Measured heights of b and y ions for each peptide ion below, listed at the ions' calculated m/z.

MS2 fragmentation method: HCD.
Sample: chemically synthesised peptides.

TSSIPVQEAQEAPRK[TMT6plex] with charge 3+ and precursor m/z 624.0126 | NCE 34
189.087 5 b2
276.119 8 b3
350.737 2 y4++
376.276 3 y1
389.203 1 b4
479.288 1 y6++
514.806 6 y7++
579.327 7 y8++
629.430 1 y3
643.357 24 y9++
692.891 8 y10++
700.467 1 y4
741.417 100 y11++
797.959 1 y12++
841.475 2 y13++
1028.605 1 y7

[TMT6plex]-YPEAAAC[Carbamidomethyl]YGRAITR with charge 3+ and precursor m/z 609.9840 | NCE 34
175.119 38 y1
276.167 3 y2
337.209 2 y6++
389.251 4 y3
393.234 43 b1
418.741 5 y7++
460.288 9 y4
534.274 3 y9++
569.793 2 y10++
605.311 33 y11++
619.329 24 b3
669.833 4 y12++
684.832 6 b10++
690.366 25 b4
718.359 100 y13++
720.351 4 b11++
761.403 20 b5
776.893 8 b12++
827.416 17 b13++
832.440 13 b6
992.471 4 b7
996.504 1 y8

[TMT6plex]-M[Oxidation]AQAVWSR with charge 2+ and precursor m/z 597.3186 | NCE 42
175.119 100 y1
262.151 18 y2
377.206 9 b1
448.230 18 y3
547.299 10 y4
576.301 10 b3
618.336 15 y5
647.338 18 b4
746.394 23 y6
817.432 49 y7
932.486 1 b6

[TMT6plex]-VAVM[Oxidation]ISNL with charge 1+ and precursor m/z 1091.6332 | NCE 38
246.145 1 y2
329.239 59 b1
333.177 1 y3
400.276 100 b2
499.344 74 b3
646.380 20 b4
759.464 3 b5
846.496 1 b6

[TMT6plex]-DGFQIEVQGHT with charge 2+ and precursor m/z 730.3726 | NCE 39
120.066 1 y1
257.124 51 y2
314.146 19 y3
345.197 47 b1
402.219 28 b2
442.204 5 y4
541.273 2 y5
549.287 51 b3
677.346 100 b4
790.430 27 b5
919.472 35 b6
1018.541 6 b7
1146.599 3 b8
1203.621 1 b9

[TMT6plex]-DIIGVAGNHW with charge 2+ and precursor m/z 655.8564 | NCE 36
205.097 4 y1
342.156 38 y2
345.197 35 b1
456.199 4 y3
458.281 41 b2
513.220 5 y4
553.811 13 b9++
571.365 49 b3
584.258 8 y5
628.387 85 b4
727.455 84 b5
740.347 5 y7
798.492 43 b6
853.432 2 y8
855.514 52 b7
966.516 3 y9
969.557 100 b8

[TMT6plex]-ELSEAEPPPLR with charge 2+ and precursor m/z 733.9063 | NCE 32
175.119 15 y1
359.213 18 b1
385.256 3 y3
472.297 10 b2
482.309 3 y4
559.329 6 b3
579.361 100 y5
688.371 17 b4
708.404 2 y6
759.409 20 b5
779.441 8 y7
888.451 79 b6
908.484 3 y8
985.504 6 b7
995.516 10 y9
1108.600 11 y10
1292.694 3 b10